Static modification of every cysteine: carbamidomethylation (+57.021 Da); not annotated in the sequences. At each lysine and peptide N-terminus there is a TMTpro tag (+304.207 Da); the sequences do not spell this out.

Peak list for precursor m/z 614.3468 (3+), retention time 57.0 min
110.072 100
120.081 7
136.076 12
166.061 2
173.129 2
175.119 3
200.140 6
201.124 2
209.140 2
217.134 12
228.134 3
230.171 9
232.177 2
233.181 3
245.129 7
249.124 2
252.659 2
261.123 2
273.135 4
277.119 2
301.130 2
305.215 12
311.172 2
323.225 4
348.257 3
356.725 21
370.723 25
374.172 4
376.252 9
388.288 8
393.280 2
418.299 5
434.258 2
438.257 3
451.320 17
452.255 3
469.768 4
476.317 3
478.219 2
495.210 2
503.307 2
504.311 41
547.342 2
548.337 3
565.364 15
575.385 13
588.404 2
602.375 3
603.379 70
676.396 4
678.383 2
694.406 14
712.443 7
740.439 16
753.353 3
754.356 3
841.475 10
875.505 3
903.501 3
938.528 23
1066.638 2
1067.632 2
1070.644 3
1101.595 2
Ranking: {"AQVHYPFENK": 0.99}
Mass error: +3.1 ppm | Share of listed intensity explained: 82% | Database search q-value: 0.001 | Taxon: Homo sapiens | Precursor neutral mass: 1840.019 Da | Order not shown by the fragments: none
Ions assigned:
110.072: Imm-H
120.081: Imm-F
136.076: Imm-Y
200.140: int(QV-CO)
217.134: int(PF-CO)
228.134: int(QV)
245.129: int(PF)
249.124: int(FE-CO)
261.123: int(YP)
273.135: int(HY-CO)
277.119: int(FE)
301.130: int(HY)
305.215: intact tag
348.257: a1
370.723: b4^2+
374.172: int(PFE)
376.252: b1
451.320: y1
452.255: b5^2+
469.768: y5^2+
476.317: a2
504.311: b2
548.337: y2-NH3
565.364: y2
575.385: a3
603.379: b3
676.396: y3-H2O
694.406: y3
712.443: a4
740.439: b4
841.475: y4
875.505: a5
903.501: b5
938.528: y5
1101.595: y6

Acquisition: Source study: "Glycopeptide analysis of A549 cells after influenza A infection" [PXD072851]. Sample details: organism: Homo sapiens; influenza A virus; strain: A549; material: cells; fraction: F13. Peptides were generated by digestion with trypsin. The spectra were recorded with HCD fragmentation.